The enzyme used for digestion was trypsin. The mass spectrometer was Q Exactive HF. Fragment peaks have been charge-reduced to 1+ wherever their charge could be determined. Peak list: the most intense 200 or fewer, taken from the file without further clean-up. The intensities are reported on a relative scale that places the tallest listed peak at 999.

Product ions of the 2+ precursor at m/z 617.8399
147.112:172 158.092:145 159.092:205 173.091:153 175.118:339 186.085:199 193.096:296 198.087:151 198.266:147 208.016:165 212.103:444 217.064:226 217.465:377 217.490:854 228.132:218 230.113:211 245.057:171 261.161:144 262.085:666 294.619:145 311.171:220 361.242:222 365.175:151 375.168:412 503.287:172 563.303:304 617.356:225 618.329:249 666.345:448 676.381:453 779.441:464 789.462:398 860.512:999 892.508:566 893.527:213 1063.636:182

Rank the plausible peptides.
M[Oxidation]NIALLSDLTK [confident, 99%]

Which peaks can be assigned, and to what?
ion	m/z
y1+	147.112
b2-CH4SO+	198.087
b2-NH3+	245.057
b2+	262.085
b3-CH4SO+	311.171
y3+	361.242
b3+	375.168
y5+	563.303
y6+	676.381
y7+	789.462
y8+	860.512

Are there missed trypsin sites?
No, none.